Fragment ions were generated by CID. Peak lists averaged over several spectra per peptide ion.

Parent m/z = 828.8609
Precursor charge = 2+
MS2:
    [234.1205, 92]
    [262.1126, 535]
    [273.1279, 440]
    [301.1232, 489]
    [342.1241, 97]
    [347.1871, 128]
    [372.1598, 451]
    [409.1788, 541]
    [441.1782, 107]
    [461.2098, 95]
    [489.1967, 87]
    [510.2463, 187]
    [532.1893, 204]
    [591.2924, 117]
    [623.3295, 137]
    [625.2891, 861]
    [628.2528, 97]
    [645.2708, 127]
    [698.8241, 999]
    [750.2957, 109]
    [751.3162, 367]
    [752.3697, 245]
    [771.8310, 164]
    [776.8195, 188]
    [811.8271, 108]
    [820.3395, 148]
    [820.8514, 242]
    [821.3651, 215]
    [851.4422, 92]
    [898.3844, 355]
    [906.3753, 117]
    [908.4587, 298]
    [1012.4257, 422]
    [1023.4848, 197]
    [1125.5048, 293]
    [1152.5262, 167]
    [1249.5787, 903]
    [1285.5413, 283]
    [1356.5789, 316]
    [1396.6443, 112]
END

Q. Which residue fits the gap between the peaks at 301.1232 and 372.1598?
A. Peak-to-peak difference 71.0366; matches alanine (A), residue mass 71.0371.

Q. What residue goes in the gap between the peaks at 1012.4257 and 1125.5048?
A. With a residue mass of 113.0841, leucine or isoleucine (L/I) matches the gap of 113.0791.

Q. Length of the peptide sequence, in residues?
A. 13 residues.

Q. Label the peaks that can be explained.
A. 591.2924 = y5, 751.3162 = y6 +C[+57.0215], 898.3844 = y7 +F, 1012.4257 = y8 +N, 1125.5048 = y9 +L, 1285.5413 = y10 +C[+57.0215], 1356.5789 = y11 +A, 771.8310 = y12(2+) +W, 301.1232 = b2 +NW, 372.1598 = b3 +A, 532.1893 = b4 +C[+57.0215], 645.2708 = b5 +L, 906.3753 = b7 +NF, 441.1782 = y7-17(2+), 628.2528 = b5-17, 273.1279 = a2, 820.3395 = prec-17(2+), 234.1205 = int(NF-28), 262.1126 = int(NF), 820.8514 = prec-17(2+)+i, 821.3651 = prec-17(2+)+2i

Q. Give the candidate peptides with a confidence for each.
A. NWAC[+57.0215]LNFC[+57.0215]EDLSK (secure)

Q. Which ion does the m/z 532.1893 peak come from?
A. The ion b4 accounts for m/z 532.1893: the first 4 residues (NWAC), charge 1+.

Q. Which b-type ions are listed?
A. b2, b3, b4, b5 and b7.

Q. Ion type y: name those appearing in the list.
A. y5, y6, y7, y8, y9, y10, y11 and y12.